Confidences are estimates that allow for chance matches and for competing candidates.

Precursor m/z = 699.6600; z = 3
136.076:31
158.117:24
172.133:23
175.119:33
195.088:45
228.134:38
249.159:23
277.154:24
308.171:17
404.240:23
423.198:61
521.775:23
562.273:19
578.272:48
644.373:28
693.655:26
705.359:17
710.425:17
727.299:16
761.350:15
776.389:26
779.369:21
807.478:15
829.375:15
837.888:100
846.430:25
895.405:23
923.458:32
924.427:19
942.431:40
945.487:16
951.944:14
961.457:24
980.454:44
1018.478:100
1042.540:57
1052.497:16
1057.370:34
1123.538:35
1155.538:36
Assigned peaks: [(136.076, "immonium Y"), (175.119, "y1"), (195.088, "b2"), (308.171, "b3"), (423.198, "b4"), (578.272, "y10 2+"), (644.373, "y5"), (693.655, "precursor-H2O 3+"), (727.299, "b14 2+"), (761.350, "b8-H2O"), (779.369, "b8"), (829.375, "y15-NH3 2+"), (837.888, "y15 2+"), (846.430, "y7"), (895.405, "y16 2+"), (924.427, "b9-H2O"), (942.431, "b9"), (951.944, "y17 2+"), (961.457, "y8"), (980.454, "y18 2+"), (1018.478, "y9"), (1155.538, "y10")]
Peptide candidates:
- HGIDPTGTYHGDSDLQLDR (confidence 99%)
PTMs: none
Monoisotopic mass: 2095.9559 Da
Mass error: +1.1 ppm
Bond coverage: 11 of 18
Protein: Tubulin beta chain (TUBB, P07437)
Location: 28-46
Protein's organism: Homo sapiens
Residues whose order the peaks leave open: P5-T8, S13-D14, L15-D18

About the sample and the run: Taxon: Homo sapiens. HEK293 protein digest; peptides focused on 7 cm IPG strips (pH 3-10 linear or other gradients), strips cut into pieces, peptides eluted and analysed by LC-MS/MS on a Q Exactive. Sample conditions: run type: fraction series; strain: HEK293; material: cells; fraction: 06. The technique used to fragment the peptides was HCD.